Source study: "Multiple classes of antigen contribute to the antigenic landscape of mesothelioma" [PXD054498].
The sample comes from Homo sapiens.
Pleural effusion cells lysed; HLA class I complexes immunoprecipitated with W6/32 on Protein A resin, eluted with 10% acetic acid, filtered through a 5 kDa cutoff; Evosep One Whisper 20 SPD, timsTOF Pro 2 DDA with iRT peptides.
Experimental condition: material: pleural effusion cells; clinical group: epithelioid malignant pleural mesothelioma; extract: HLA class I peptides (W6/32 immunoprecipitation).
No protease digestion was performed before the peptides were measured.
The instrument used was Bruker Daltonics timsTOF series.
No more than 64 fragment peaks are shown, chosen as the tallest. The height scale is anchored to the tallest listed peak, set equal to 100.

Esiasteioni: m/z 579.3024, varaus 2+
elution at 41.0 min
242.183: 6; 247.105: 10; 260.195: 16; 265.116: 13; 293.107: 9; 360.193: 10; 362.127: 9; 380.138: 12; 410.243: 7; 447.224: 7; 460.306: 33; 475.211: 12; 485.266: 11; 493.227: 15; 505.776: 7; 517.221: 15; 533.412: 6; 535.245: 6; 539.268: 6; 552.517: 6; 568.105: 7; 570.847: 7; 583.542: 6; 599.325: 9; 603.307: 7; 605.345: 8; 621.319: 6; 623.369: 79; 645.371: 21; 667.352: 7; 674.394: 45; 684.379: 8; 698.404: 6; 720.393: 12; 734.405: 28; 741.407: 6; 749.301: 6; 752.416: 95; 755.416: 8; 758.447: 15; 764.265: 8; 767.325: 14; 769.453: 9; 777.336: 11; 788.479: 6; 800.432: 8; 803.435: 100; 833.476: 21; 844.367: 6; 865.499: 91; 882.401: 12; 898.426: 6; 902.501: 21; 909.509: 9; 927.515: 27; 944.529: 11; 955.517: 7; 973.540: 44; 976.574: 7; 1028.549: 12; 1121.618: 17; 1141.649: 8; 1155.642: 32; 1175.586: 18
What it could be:
- EYLEYSLKL, 99%
Formula: C55H84N10O17
Calculated monoisotopic mass: 1156.6016 Da
Taxon: Homo sapiens
Measured neutral mass: 1156.590 Da
Interpreted peaks:
- 752.416: y6
- 865.499: y7
- 623.369: y5
- 460.306: y4
- 734.405: y6-H2O
- 260.195: y2
- 517.221: b4-H2O
- 493.227: int(LEYS)
- 767.325: b6-H2O
- 265.116: a2
- 1028.549: y8
- 380.138: int(EYS)
- 362.127: int(EYS-H2O)
- 293.107: b2
- 605.345: y5-H2O
- 505.776: y8-H2O²⁺
- 898.426: b7
- 535.245: b4
- 242.183: y2-H2O